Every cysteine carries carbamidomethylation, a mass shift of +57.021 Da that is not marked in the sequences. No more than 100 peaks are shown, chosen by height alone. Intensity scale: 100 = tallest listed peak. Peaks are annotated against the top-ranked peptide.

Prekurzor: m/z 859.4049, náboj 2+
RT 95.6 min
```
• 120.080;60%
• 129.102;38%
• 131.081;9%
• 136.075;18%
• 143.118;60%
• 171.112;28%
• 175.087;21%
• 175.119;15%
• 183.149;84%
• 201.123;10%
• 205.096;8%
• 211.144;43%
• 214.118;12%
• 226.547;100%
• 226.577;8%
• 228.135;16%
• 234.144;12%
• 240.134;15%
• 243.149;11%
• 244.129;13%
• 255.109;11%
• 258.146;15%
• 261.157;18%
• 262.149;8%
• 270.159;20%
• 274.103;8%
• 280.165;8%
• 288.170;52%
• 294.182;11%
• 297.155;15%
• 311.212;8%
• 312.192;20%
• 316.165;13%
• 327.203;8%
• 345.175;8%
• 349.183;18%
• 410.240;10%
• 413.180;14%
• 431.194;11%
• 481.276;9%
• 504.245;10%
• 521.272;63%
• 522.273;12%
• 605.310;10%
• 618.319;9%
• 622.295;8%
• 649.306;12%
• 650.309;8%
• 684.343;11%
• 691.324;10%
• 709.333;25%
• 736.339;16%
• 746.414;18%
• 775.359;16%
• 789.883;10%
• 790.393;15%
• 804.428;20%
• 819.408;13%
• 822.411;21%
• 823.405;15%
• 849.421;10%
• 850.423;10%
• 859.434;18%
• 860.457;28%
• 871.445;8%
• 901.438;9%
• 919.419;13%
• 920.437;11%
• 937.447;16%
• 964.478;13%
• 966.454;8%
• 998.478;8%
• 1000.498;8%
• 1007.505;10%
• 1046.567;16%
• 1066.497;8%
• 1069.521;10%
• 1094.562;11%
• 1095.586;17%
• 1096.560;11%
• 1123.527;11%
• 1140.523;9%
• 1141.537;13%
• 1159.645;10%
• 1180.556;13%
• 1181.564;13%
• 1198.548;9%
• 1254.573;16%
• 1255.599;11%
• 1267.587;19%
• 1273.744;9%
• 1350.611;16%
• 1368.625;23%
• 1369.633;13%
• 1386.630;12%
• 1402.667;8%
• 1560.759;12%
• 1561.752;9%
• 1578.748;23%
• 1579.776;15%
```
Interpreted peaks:
521.272	y4
120.080	immonium F
288.170	a2
129.102	y1-18
175.087	a1
136.075	immonium Y
261.157	y2
413.180	b3-18
244.129	y2-17
316.165	b2
522.273	y4 isotope
649.306	b5
684.343	y5
1123.527	y10-17
431.194	b3
1069.521	y9
504.245	y4-17
650.309	b5 isotope
1402.667	y12
998.478	y8
Plausible peptides:
1. W[Oxidation]IDFAAGAWYPYNK (75%)
2. another sequence or form (25%)
Observed mass: 1716.795 Da

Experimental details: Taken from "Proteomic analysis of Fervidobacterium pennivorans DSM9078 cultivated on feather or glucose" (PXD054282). The sample under study is from Fervidobacterium pennivorans DSM 9078. Sample conditions: strain: DSM 9078; genome: CP003260. Proteins were digested with trypsin. Source instrument: Orbitrap Exploris 480.